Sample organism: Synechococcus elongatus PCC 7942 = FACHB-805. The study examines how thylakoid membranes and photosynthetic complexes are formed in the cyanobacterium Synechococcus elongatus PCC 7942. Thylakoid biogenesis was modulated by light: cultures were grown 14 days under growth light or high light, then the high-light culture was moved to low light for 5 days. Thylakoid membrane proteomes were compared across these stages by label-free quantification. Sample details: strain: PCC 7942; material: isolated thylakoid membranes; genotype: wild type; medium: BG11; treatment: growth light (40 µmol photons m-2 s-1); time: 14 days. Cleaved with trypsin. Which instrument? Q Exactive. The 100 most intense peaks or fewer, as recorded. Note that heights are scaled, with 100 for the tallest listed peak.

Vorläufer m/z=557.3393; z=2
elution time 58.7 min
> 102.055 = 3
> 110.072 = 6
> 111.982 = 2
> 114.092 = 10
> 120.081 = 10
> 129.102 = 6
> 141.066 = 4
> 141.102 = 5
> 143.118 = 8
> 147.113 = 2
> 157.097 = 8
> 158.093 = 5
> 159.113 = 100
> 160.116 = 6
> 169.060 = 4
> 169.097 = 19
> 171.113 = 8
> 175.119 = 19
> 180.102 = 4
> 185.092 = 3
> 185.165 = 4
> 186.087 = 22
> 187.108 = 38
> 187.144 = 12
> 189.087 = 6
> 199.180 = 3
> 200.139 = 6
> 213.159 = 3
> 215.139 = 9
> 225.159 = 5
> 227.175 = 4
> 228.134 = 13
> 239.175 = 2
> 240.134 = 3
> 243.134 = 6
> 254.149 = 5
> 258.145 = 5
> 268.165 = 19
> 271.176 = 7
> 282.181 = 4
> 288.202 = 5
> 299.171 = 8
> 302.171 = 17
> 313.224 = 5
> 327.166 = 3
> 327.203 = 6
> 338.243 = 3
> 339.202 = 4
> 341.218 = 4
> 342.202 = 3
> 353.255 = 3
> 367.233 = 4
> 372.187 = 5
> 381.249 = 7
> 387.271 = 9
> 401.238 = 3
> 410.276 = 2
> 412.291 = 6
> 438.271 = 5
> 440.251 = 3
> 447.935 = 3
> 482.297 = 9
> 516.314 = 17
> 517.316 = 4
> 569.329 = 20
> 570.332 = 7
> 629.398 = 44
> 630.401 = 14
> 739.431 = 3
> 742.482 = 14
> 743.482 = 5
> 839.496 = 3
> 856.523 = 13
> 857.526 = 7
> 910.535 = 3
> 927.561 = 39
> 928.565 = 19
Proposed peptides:
1) SVANIIEVLR, 0.90
Backbone bonds with an ion: 8 of 9
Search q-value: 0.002
Precursor neutral mass: 1112.664 Da
Cleavage: one end was not made by the enzyme
Ions assigned: 159.113 = a2, 629.398 = y5, 927.561 = y8, 187.108 = b2, 186.087 = internal AN, 175.119 = y1, 169.097 = b2-H2O, 928.565 = y8 iso1, 516.314 = y4, 742.482 = y6, 630.401 = y5 iso1, 228.134 = internal NI, 856.523 = y7, 215.139 = internal IE-CO, 387.271 = y3, 143.118 = internal VA-CO, 171.113 = internal VA, 299.171 = internal ANI, 271.176 = y2-NH3, 857.526 = y7 iso1, 160.116 = a2 iso1, 200.139 = internal NI-CO, 243.134 = internal IE, 258.145 = b3, 158.093 = y1-NH3, 288.202 = y2, 372.187 = b4, 743.482 = y6 iso1, 185.165 = internal VL-CO, 227.175 = internal II, 341.218 = internal NII, 517.316 = y4 iso1, 102.055 = imm E, 199.180 = internal II-CO, 213.159 = internal VL, 910.535 = y8-NH3, 342.202 = internal IEV, 240.134 = b3-H2O, 839.496 = y7-NH3